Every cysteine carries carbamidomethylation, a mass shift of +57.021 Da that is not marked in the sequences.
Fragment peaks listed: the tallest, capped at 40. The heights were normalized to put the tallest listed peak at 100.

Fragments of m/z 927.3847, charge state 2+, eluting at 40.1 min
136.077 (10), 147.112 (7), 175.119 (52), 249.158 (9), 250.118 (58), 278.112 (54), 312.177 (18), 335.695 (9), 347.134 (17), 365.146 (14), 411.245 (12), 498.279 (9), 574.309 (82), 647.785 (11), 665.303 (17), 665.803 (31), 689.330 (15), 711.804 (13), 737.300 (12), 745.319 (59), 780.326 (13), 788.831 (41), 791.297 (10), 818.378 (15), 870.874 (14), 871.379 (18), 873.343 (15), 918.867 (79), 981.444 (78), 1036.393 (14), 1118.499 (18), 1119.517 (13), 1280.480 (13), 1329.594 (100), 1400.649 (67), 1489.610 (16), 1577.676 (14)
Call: NYSCPNHYEDYVHR 0.99
PTMs: only the fixed ones
Chemical formula: C80H108N24O26S
Calculated monoisotopic mass: 1852.7587 Da
Precursor mass error: -2.1 ppm
Intensity explained: 75%
Bonds covered: 11 of 13
From protein: Probable ATP-dependent RNA helicase DDX46 (DDX46, Q7L014)
Species: Homo sapiens
Order taken from the database: N1-Y2, P5-N6
Annotation:
* 136.077 = imm. Y
* 175.119 = y1
* 250.118 = a2
* 278.112 = b2
* 312.177 = y2
* 347.134 = b3-18
* 365.146 = b3
* 411.245 = y3
* 574.309 = y4
* 665.303 = y10(2+)
* 689.330 = y5
* 745.319 = y11(2+)
* 780.326 = y12-17(2+)
* 788.831 = y12(2+)
* 818.378 = y6
* 918.867 = precursor-17(2+)
* 981.444 = y7
* 1036.393 = b8
* 1118.499 = y8
* 1329.594 = y10
* 1489.610 = y11

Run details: organism=Homo sapiens. Sample conditions: strain: K562; treatment: none (nuclear proteome); extract: nuclear extract, FASP digest; method: label-free, SAX fractionation; fraction: SAX pH 6. The technique used to fragment the peptides was HCD.